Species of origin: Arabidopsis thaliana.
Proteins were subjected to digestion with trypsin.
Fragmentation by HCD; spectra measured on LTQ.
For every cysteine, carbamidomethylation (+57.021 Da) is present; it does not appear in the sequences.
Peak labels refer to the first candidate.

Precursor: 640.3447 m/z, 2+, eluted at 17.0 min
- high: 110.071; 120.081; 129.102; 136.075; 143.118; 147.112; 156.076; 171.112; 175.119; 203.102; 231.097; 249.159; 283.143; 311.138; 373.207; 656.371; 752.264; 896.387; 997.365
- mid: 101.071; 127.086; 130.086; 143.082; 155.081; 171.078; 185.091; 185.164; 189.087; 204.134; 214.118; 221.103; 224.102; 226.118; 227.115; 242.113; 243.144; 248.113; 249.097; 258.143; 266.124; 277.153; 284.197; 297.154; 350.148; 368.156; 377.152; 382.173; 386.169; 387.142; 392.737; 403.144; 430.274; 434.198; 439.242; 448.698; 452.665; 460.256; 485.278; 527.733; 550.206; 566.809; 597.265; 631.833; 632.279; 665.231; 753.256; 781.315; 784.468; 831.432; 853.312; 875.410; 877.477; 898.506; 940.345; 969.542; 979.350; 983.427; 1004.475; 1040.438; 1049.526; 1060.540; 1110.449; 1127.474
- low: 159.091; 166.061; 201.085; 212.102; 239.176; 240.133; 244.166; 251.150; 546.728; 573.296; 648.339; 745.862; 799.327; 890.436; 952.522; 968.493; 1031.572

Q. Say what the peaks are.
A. y1 +R = 175.119; y4 +LAA = 430.274; y6 +PE = 656.371; y7 +K = 784.468; y7 2+ = 392.737; y8 +N = 898.506; y9 +A = 969.542; y9 2+ = 485.278; y10 2+ +Y = 566.809; b2 +FY = 311.138; b3 +A = 382.173; y9-NH3 = 952.522; a2 = 283.143; precursor-NH3 2+ = 631.833; imm. F = 120.081; imm. Y = 136.075

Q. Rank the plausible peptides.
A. FYANKPELAAR
How sure: confident, 99%
Also possible: none